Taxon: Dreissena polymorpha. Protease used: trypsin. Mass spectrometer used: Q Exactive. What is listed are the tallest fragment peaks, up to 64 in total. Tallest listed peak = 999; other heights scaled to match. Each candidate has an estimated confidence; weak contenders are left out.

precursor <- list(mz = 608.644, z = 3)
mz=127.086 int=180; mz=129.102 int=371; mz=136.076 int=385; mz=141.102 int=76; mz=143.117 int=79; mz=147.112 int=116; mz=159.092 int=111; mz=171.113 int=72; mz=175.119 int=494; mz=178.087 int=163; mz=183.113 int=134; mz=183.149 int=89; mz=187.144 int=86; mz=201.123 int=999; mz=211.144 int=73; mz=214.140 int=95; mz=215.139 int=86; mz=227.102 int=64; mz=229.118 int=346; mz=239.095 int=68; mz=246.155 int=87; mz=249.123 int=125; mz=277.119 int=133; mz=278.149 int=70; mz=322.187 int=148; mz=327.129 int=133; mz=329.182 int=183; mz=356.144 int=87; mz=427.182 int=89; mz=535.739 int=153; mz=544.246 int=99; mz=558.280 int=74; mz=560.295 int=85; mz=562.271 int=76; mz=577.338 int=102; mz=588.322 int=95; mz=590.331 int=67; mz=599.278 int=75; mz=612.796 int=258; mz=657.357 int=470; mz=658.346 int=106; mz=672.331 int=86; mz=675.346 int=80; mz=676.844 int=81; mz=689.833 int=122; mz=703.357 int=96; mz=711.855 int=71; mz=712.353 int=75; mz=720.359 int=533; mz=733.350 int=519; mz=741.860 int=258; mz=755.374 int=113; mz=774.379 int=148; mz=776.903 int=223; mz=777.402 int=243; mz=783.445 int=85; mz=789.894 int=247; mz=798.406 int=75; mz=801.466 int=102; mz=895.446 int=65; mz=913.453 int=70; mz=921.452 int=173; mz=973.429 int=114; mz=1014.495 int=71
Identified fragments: none
Putative peptide: no peptide assigned
Neutral mass: 1822.910 Da